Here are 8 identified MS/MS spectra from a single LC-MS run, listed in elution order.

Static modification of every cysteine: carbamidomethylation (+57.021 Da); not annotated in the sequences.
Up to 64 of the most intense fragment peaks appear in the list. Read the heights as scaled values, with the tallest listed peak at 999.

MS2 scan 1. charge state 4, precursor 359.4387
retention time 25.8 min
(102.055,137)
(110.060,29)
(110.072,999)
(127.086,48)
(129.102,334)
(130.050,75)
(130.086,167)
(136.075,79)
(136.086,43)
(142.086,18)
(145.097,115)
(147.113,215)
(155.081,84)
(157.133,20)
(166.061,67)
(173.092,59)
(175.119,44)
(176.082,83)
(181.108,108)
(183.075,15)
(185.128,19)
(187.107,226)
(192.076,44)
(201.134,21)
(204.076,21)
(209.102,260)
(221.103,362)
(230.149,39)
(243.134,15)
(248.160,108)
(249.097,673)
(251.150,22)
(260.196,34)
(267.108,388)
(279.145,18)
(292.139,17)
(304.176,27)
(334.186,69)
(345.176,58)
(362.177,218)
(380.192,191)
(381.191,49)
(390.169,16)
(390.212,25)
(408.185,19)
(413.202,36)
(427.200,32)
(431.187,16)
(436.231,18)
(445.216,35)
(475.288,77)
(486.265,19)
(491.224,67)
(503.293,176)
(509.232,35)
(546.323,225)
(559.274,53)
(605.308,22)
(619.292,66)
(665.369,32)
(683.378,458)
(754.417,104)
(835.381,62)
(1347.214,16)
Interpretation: EHLEATAHALNTK
Match confidence: very strong, 99%
Close rivals: -
Bond coverage: 9 of 12
What each peak is: 102.055: a1 | 110.072: imm. H | 129.102: y1-H2O | 130.086: y1-NH3 | 147.113: y1 | 157.133: int AL-CO | 173.092: y3-NH3++ | 181.108: int AH-CO | 185.128: int AL | 209.102: int AH | 230.149: y2-H2O | 243.134: int LE | 248.160: y2 | 249.097: b2-H2O | 251.150: int HL | 267.108: b2 | 345.176: y3-NH3 | 362.177: b3-H2O | 380.192: b3 | 390.212: y11+++ | 436.231: int HALN | 445.216: b8++ | 475.288: y4 | 491.224: b4-H2O | 509.232: b4 | 546.323: y5 | 665.369: y6-H2O | 683.378: y6 | 754.417: y7

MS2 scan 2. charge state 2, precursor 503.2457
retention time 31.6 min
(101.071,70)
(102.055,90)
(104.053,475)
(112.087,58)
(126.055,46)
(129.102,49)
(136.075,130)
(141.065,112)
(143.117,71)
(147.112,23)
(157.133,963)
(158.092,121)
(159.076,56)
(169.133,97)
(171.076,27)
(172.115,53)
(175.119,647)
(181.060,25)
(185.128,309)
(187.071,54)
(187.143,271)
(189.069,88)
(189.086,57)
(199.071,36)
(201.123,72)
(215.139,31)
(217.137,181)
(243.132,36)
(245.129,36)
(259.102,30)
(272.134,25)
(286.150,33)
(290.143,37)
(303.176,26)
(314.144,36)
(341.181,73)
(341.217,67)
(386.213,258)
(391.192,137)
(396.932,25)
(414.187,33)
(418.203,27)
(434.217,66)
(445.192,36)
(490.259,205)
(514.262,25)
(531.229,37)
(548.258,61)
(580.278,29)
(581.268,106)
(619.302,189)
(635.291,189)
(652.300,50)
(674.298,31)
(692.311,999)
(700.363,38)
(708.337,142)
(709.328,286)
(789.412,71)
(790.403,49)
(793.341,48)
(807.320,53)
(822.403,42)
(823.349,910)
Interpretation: ESGLEVTDR
Match confidence: very strong, 99%
Close rivals: -
Bond coverage: 6 of 8
What each peak is: 102.055: a1 | 112.087: imm. R-NH3 | 158.092: y1-NH3 | 175.119: y1 | 189.086: a2 | 199.071: b2-H2O | 272.134: y2-H2O | 290.143: y2 | 391.192: y3 | 490.259: y4 | 619.302: y5 | 789.412: y7
Likely also present: ALMGSNMQR (2+, m/z 504.24): 185.128: b2 | 303.176: y2 | 434.217: y3 | 548.258: y4 | 635.291: y5 | 692.311: y6 | 823.349: y7

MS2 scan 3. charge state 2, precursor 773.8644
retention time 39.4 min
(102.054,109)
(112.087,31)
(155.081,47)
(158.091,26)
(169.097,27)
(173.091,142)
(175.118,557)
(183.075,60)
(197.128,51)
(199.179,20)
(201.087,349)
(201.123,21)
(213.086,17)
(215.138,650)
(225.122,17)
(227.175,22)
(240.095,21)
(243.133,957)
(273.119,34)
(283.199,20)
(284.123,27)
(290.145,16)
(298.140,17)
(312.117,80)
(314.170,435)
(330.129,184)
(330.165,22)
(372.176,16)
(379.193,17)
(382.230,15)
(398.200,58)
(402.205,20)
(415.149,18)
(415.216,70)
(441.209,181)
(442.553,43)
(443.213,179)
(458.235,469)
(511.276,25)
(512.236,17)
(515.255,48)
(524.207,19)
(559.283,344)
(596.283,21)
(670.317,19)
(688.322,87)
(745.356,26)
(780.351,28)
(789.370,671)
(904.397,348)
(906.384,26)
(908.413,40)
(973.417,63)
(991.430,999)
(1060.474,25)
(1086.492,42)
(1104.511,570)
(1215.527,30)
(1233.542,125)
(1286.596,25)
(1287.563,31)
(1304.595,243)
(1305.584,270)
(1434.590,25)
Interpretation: IEAELSDTETPADR
Match confidence: very strong, 99%
Close rivals: -
Bond coverage: 11 of 13
What each peak is: 102.054: imm. E | 112.087: imm. R-NH3 | 158.091: y1-NH3 | 169.097: int PA | 173.091: int EA-CO | 175.118: y1 | 183.075: int EA-H2O | 201.087: int EA | 201.123: int LS | 215.138: a2 | 225.122: b2-H2O | 243.133: b2 | 273.119: y2-NH3 | 284.123: int PAD | 290.145: y2 | 312.117: int EAE-H2O | 314.170: b3 | 330.129: int EAE | 330.165: int ELS | 415.216: a4 | 441.209: y4-NH3 | 443.213: b4 | 458.235: y4 | 559.283: y5 | 670.317: y6-H2O | 688.322: y6 | 789.370: y7 | 904.397: y8 | 973.417: y9-H2O | 991.430: y9 | 1104.511: y10 | 1287.563: y12-NH3 | 1304.595: y12

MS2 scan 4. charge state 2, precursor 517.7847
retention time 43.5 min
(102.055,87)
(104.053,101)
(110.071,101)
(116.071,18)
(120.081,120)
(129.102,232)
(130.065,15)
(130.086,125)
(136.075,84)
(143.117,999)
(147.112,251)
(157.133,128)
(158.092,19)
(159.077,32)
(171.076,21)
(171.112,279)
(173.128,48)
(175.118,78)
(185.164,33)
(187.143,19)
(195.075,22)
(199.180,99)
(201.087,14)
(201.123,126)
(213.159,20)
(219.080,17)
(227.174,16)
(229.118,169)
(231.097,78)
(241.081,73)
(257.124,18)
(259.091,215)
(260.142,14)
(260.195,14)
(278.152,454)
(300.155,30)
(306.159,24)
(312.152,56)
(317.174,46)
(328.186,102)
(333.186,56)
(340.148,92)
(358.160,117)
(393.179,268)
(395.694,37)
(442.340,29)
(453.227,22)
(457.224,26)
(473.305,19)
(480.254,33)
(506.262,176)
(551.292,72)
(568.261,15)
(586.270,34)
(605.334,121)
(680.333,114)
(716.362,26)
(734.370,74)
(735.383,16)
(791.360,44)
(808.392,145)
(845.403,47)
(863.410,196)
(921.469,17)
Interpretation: LLQEAFASR
Match confidence: strong, 90%
Close rivals: -
Bond coverage: 7 of 8
What each peak is: 102.055: imm. E | 120.081: imm. F | 158.092: y1-NH3 | 175.118: y1 | 199.180: a2 | 227.174: b2 | 333.186: y3 | 395.694: y7-H2O++ | 480.254: y4 | 551.292: y5 | 680.333: y6 | 791.360: y7-NH3 | 808.392: y7 | 921.469: y8
Likely also present: AVEEVIDMK (2+, m/z 517.26): 147.112: y1 | 171.112: b2 | 278.152: y2 | 300.155: b3 | 393.179: y3 | 506.262: y4 | 605.334: y5 | 734.370: y6 | 863.410: y7

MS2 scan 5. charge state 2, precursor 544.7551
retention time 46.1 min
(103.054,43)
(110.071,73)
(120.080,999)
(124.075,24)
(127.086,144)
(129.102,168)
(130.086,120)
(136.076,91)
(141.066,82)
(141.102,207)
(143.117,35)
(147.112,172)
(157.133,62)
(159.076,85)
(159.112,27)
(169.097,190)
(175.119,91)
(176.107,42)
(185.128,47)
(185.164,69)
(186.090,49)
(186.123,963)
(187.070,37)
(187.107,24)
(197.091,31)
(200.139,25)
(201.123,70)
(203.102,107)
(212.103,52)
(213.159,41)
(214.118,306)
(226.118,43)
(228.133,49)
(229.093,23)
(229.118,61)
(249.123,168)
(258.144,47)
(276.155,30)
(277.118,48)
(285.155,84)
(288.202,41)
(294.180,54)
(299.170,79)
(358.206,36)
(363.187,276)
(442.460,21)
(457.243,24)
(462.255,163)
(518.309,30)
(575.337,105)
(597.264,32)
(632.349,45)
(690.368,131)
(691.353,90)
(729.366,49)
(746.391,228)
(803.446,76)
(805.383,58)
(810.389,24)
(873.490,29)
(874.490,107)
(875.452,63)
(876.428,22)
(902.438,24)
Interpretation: GEPNSFYFK
Match confidence: very strong, 99%
Close rivals: -
Bond coverage: 5 of 8
What each peak is: 120.080: imm. F | 129.102: y1-H2O | 130.086: y1-NH3 | 136.076: imm. Y | 147.112: y1 | 159.076: a2 | 187.070: b2 | 294.180: y2 | 457.243: y3 | 805.383: y6 | 902.438: y7
Likely also present: NVALNLVSEK (2+, m/z 543.81): 214.118: b2 | 276.155: y2 | 285.155: b3 | 363.187: y3 | 462.255: y4 | 575.337: y5

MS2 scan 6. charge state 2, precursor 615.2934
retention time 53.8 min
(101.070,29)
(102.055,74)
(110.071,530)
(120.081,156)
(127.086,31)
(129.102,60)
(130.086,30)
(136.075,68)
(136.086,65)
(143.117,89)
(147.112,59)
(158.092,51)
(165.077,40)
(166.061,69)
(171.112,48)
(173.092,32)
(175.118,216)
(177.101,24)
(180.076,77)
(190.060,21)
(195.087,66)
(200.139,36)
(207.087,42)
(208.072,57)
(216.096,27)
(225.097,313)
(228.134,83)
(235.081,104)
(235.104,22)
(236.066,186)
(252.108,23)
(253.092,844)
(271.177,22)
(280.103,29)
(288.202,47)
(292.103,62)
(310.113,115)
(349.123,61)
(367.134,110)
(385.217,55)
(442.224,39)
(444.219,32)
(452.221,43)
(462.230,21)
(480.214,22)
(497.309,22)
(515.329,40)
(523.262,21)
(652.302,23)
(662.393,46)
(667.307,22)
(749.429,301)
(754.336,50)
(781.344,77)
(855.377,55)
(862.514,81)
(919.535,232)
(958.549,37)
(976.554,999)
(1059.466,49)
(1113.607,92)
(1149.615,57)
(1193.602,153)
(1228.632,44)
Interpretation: GLGFTSEDFTR
Match confidence: strong, 90%
Close rivals: -
Bond coverage: 6 of 10
What each peak is: 102.055: imm. E | 120.081: imm. F | 143.117: a2 | 158.092: y1-NH3 | 171.112: b2 | 175.118: y1 | 200.139: a3 | 228.134: b3 | 667.307: y5 | 754.336: y6 | 855.377: y7 | 1059.466: y9
Likely also present: DHGGISFINLR (2+, m/z 614.83): 253.092: b2 | 288.202: y2 | 310.113: b3 | 367.134: b4 | 515.329: y4 | 662.393: y5 | 749.429: y6 | 862.514: y7 | 919.535: y8 | 976.554: y9 | 1113.607: y10

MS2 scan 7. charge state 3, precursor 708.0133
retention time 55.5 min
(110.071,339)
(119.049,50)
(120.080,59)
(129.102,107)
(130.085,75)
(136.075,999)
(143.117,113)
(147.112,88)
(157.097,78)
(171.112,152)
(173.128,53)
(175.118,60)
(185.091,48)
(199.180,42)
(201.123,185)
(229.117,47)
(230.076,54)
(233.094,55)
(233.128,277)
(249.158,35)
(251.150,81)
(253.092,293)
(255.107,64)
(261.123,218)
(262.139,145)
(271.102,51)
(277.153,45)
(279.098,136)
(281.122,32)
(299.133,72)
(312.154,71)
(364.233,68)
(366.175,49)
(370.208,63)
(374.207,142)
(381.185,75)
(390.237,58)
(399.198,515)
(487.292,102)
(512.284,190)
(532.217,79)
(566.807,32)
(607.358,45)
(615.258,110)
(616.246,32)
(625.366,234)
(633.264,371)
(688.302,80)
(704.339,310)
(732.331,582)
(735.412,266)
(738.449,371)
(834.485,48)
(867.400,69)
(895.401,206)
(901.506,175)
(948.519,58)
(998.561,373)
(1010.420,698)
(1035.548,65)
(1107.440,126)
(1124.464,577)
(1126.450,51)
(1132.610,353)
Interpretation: DRMETVYDNPYILIHDK
Match confidence: very strong, 99%
Close rivals: -
Bond coverage: 13 of 16
What each peak is: 110.071: imm. H | 129.102: y1-H2O | 130.085: y1-NH3 | 136.075: imm. Y | 147.112: y1 | 173.128: int TV-CO | 201.123: int TV | 230.076: int DN | 233.128: int PY-CO | 249.158: int YI-CO | 251.150: int IH | 253.092: int HD | 255.107: b2-NH3 | 261.123: int PY | 262.139: y2 | 277.153: int YI | 279.098: int YD | 364.233: int LIH | 366.175: int IHD | 374.207: int PYI | 381.185: y3-H2O | 390.237: int YIL | 399.198: y3 | 487.292: int PYIL | 512.284: y4 | 532.217: b4 | 607.358: y5-H2O | 615.258: b5-H2O | 625.366: y5 | 633.264: b5 | 704.339: a6 | 732.331: b6 | 738.449: y6 | 867.400: a7 | 895.401: b7 | 901.506: y7 | 998.561: y8 | 1010.420: b8 | 1107.440: b9-NH3 | 1124.464: b9

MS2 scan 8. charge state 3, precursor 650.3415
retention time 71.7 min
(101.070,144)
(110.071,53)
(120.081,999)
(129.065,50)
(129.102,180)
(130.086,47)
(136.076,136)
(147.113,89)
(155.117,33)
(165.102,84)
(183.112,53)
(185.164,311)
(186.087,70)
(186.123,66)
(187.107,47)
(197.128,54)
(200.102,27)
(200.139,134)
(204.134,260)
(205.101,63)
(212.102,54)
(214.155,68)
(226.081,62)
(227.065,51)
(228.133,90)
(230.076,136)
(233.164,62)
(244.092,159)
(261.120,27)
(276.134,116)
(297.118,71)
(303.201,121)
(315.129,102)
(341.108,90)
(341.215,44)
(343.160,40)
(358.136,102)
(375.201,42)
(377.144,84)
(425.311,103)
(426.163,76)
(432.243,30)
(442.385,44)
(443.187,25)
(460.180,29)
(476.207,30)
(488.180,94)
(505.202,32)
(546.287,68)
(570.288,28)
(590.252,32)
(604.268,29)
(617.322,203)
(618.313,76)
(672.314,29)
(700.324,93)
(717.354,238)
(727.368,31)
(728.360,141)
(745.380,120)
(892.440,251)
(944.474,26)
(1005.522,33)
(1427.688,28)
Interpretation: VIQDNFINIFQANEVGK
Match confidence: very strong, 99%
Close rivals: -
Bond coverage: 12 of 16
What each peak is: 101.070: imm. Q | 120.081: imm. F | 129.102: y1-H2O | 130.086: y1-NH3 | 147.113: y1 | 185.164: a2 | 186.087: int AN | 186.123: y2-H2O | 187.107: y2-NH3 | 200.102: int QA | 200.139: int IN-CO | 204.134: y2 | 228.133: int IN | 230.076: int DN | 244.092: int QD | 276.134: int FQ | 297.118: int ANE-H2O | 303.201: y3 | 315.129: int ANE | 341.215: b3 | 343.160: int NEV | 358.136: int QDN | 375.201: int NFI | 377.144: int DNF | 432.243: y4 | 443.187: int QANE | 505.202: int QDNF | 546.287: y5 | 570.288: b5 | 617.322: y6 | 700.324: b6-NH3 | 717.354: b6 | 727.368: y7-H2O | 728.360: y7-NH3 | 745.380: y7 | 892.440: y8 | 944.474: b8 | 1005.522: y9

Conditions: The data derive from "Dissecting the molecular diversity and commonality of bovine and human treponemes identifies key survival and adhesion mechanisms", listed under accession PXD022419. Conditions of this sample: material: cell pellet. Digestion was done with trypsin. Note that the instrument was Q Exactive.